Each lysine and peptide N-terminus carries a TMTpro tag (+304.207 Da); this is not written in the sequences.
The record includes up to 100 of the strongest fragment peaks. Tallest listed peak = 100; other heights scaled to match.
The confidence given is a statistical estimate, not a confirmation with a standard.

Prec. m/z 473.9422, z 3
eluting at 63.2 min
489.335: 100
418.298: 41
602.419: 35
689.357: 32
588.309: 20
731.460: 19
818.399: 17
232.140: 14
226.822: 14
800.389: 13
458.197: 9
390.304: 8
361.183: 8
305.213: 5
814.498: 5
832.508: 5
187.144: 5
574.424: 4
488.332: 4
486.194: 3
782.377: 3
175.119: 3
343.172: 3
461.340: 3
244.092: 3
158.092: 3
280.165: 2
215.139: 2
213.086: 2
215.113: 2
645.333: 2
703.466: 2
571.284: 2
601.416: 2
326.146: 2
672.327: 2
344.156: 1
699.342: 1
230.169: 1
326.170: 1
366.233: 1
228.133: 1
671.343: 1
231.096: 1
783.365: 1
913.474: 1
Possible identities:
1. IAIETLNEGR 0.99
PTMs: only the fixed ones | Chemical formula: C55[13C]7H107N15[15N]2O20 | Monoisotopic mass: 1418.8054 Da | Matched intensity: 91% | Cleavages seen: 8 of 9 | Protein match: Short/branched chain specific acyl-CoA dehydrogenase, mitochondrial (Bd1973, Q6MLN4) | Position in protein: 242-251 | Protein's organism: Bdellovibrio bacteriovorus | Neutral mass: 1418.805 Da | Order not shown by the fragments: L6-N7
Ion assignments:
mz,ion
158.092,y(1)-NH3
175.119,y(1)
187.144,int TL-CO
213.086,int ET-H2O
215.113,y(2)-NH3
215.139,int TL
228.133,int LN
231.096,int ET
232.140,y(2)
244.092,int NE
305.213,tag ion
343.172,y(3)-H2O
344.156,y(3)-NH3
361.183,y(3)
390.304,a(1)
418.298,b(1)
458.197,y(4)-NH3
461.340,a(2)
489.335,b(2)
571.284,y(5)-NH3
574.424,a(3)
588.309,y(5)
602.419,b(3)
671.343,y(6)-H2O
672.327,y(6)-NH3
689.357,y(6)
703.466,a(4)
731.460,b(4)
800.389,y(7)-H2O
814.498,b(5)-H2O
818.399,y(7)
832.508,b(5)
913.474,y(8)-H2O

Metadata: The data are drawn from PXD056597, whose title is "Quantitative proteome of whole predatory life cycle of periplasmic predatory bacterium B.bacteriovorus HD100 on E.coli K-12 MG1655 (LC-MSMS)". Sample from Bdellovibrio bacteriovorus HD100. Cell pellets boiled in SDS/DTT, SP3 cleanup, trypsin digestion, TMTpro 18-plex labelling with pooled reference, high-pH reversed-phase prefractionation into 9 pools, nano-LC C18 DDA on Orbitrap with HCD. Conditions of this sample: strain: HD100 and K-12 MG1655; material: cell pellet; genotype: wild type; medium: Ca/HEPES buffer. Proteolytic enzyme: trypsin. The spectra were recorded on Orbitrap Fusion Lumos.